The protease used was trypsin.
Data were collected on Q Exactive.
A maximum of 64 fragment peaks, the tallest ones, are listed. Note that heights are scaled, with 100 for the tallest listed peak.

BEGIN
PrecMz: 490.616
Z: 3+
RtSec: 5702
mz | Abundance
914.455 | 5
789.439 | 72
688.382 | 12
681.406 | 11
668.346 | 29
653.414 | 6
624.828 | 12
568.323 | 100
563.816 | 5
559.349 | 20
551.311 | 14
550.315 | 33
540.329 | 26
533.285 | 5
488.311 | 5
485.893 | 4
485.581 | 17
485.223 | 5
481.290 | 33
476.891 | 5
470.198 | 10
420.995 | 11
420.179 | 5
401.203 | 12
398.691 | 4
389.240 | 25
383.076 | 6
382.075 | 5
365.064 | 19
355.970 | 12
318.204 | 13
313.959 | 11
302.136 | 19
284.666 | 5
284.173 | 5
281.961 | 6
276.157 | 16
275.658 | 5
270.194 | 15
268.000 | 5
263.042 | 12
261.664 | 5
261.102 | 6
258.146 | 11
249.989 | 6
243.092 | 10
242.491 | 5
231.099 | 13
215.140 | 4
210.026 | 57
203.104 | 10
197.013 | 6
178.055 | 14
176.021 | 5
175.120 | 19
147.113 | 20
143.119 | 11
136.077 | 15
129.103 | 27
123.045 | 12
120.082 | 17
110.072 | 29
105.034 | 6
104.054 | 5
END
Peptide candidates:
1. RLPNSITEAVLEK - 70%
2. RIPNSITEAVLEK - 30%
Measured neutral mass: 1468.826 Da
Explained peaks for the first candidate: 568.32 b5 | 789.44 y7 | 550.32 b5-18 | 481.29 b4 | 129.10 y1-18 | 540.33 a5 | 389.24 y3 | 147.11 y1 | 559.35 y5 | 302.14 int TEA | 175.12 b3-18^2 | 276.16 y2 | 270.19 b2 | 231.10 int TE | 688.38 y6 | 401.20 int TEAV | 681.41 b6 | 258.15 y2-18 | 203.10 int TE-28 | 653.41 a6 | 284.67 b5^2 | 275.66 b5-18^2 | 488.31 y4 | 215.14 int IT